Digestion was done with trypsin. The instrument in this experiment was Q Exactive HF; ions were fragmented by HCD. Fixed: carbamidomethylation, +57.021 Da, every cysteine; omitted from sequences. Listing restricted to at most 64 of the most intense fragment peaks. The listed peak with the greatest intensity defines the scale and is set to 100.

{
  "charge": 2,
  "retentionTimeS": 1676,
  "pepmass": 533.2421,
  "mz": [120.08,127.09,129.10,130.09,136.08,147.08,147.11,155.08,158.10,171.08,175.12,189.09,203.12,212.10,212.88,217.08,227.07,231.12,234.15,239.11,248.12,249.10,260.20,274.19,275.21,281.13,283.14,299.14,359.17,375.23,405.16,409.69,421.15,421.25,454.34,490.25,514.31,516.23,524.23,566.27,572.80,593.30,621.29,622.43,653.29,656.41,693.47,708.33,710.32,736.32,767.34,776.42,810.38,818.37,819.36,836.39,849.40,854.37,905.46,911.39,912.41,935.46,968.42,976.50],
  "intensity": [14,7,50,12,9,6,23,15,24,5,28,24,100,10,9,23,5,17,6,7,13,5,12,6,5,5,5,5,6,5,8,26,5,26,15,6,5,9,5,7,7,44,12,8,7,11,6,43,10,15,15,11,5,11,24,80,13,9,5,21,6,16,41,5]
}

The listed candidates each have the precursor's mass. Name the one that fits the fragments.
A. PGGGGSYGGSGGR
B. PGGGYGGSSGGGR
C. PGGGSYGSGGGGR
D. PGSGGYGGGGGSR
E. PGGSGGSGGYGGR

Candidate E. Series b and y, matched ions: 7 for A, 6 for B, 7 for C, 7 for D and 11 for E.

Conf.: 0.99
Identified fragments:
ion	m/z
a2+	127.09
imm Y	136.08
b2+	155.08
y1+	175.12
b3+	212.10
b4-H2O+	281.13
b4+	299.14
prec-H2O++	524.23
y6+	566.27
y7+	653.29
y8+	710.32
y9+	767.34
y10+	854.37
y11+	911.39
y12+	968.42